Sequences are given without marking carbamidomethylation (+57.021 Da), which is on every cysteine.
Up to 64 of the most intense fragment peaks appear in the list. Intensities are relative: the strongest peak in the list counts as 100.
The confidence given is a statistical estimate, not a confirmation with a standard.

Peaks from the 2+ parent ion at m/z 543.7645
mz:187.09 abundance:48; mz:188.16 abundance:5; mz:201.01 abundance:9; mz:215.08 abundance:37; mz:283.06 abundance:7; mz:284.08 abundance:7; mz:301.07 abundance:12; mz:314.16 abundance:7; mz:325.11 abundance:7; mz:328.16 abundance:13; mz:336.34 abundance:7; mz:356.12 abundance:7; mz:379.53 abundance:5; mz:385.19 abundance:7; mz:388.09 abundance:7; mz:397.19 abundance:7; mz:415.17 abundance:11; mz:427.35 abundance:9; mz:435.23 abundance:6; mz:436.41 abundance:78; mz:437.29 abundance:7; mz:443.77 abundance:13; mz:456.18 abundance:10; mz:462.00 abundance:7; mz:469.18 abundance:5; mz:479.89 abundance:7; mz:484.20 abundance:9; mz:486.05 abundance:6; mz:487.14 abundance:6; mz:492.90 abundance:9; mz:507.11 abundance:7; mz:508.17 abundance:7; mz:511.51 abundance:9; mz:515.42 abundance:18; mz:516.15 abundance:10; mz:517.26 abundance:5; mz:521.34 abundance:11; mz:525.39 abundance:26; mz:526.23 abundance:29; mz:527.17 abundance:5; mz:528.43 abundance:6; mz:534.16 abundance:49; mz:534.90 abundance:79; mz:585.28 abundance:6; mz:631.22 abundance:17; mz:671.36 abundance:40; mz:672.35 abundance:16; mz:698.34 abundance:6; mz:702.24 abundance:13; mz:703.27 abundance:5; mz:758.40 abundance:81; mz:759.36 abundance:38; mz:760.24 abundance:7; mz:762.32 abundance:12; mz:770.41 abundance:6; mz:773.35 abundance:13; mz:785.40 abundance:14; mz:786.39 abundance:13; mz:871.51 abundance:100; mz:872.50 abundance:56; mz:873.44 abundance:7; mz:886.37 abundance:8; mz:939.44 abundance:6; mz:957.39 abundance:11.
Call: AELAAFQAEH (prob. 0.99)
Modifications: none | Elemental formula: C48H71N13O16 | Theoretical neutral mass: 1085.5142 Da | Share of listed intensity explained: 20% | Bond coverage: 6 of 9 | Specificity: one end was not made by the enzyme
Fragment assignments: y3 +AEH (356.12), y4 +Q (484.20), y5 +F (631.22), y6 +A (702.24), y7 +A (773.35), y8 +L (886.37), y8++ (443.77), b2 +AE (201.01), b3 +L (314.16), b4 +A (385.19), b5 +A (456.18), b6-H2O (585.28), b8-NH3 (785.40), precursor-H2O++ (534.90), y6 isotope (703.27)

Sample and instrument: Conditions of this sample: run type: standard; material: synthetic tryptic peptide pool. Peptides were fragmented with CID and the spectra were recorded on Orbitrap Fusion ETD. Fragment m/z values are accurate only to about 0.5. These are synthetic peptides, not a digest.